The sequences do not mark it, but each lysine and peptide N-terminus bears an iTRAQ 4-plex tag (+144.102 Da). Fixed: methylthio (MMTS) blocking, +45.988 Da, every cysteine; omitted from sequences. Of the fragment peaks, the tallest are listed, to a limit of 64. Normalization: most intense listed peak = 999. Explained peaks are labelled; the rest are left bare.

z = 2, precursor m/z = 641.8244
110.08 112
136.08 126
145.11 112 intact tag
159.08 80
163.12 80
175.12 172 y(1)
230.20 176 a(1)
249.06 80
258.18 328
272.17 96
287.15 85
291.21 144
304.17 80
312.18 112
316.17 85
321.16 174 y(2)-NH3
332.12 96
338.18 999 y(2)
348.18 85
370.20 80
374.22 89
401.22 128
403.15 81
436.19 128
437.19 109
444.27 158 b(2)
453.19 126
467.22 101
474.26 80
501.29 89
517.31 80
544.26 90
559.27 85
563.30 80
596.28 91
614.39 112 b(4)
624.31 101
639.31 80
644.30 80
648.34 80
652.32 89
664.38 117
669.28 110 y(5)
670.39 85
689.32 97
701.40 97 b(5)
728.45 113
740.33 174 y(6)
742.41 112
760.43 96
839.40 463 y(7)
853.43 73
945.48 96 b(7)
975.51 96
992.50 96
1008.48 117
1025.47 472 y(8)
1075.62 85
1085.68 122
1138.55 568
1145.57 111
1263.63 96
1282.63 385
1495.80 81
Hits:
#1 LWVASEDYR [0.99]
Chemical formula: C56[13C]3H87N14[15N]O17
Monoisotopic mass: 1281.6475 Da
Bond coverage: 7 of 8

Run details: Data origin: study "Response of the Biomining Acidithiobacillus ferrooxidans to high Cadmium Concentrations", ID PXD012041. Origin (species): Acidithiobacillus ferrooxidans ATCC 53993. Recorded for this sample: strain: ATCC 53993; material: cells; itraq mix: control (114), adapted to 100 mM CdSO4 (115), 60 min shock in 75 mM CdSO4 (116). The proteins were cleaved with trypsin. MS used: TripleTOF 5600.